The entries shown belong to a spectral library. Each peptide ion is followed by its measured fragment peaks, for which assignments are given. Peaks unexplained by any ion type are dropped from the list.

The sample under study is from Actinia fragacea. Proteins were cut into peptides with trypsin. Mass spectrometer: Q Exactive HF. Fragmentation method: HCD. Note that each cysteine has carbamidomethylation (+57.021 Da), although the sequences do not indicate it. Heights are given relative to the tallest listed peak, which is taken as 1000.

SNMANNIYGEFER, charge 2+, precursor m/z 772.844
<pre>
1343.601[99] = y11
1212.562[425] = y10
1195.534[88] = y10-17
1141.526[614] = y9
1124.503[121] = y9-17
1027.480[298] = y8
913.439[297] = y7
800.357[1000] = y6
637.294[410] = y5
615.218[123] = b6-17
451.231[157] = y3
404.159[75] = b4
333.123[266] = b3
316.097[91] = b3-17
304.161[80] = y2
202.083[718] = b2
175.120[226] = y1
136.076[365] = immonium Y
120.081[85] = immonium F
104.053[128] = immonium M
102.056[98] = immonium E
</pre>
Conf.: firm

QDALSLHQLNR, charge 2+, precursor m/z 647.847
<pre>
1051.601[289] = y9
980.564[298] = y8
867.479[1000] = y7
780.448[376] = y6
667.364[771] = y5
639.338[735] = prec-17(2+)
638.842[522] = prec-18(2+)
530.305[433] = y4
526.305[214] = y9(2+)
434.245[137] = y7(2+)
402.246[246] = y3
334.186[195] = y5(2+)
315.130[504] = b3
298.104[130] = b3-17
297.120[199] = b3-18
289.162[183] = y2
244.093[457] = b2
228.135[135] = LN internal
226.083[170] = b2-18
216.098[120] = a2
201.124[141] = LS internal
187.072[185] = DA internal
175.119[369] = y1
110.072[192] = immonium H
101.072[185] = a1
</pre>
Conf.: firm

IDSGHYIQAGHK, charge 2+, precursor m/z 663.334
<pre>
1212.573[142] = y11
1097.548[171] = y10
1042.495[248] = b10
1010.515[84] = y9
985.474[109] = b9
953.492[146] = y8
914.441[114] = b8
816.437[832] = y7
786.381[217] = b7
673.294[415] = b6
654.329[288] = prec-18(2+)
653.374[491] = y6
645.297[172] = a6
606.792[423] = y11(2+)
597.788[144] = y11-18(2+)
590.281[114] = b11(2+)
549.279[721] = y10(2+)
540.286[272] = y5
523.261[106] = y5-17
510.232[359] = b5
505.764[122] = y9(2+)
482.237[408] = a5
477.252[396] = y8(2+)
445.184[100] = SGHY internal
412.231[252] = y4
397.147[111] = DSGH internal
341.195[198] = y3
284.172[284] = y2
282.121[190] = SGH internal
266.162[118] = y2-18
229.119[204] = b2
201.124[105] = a2
195.088[154] = GH internal
167.093[105] = GH-28 internal
147.113[276] = y1
130.087[154] = y1-17
129.103[287] = y1-18
110.072[1000] = immonium H
</pre>
Conf.: firm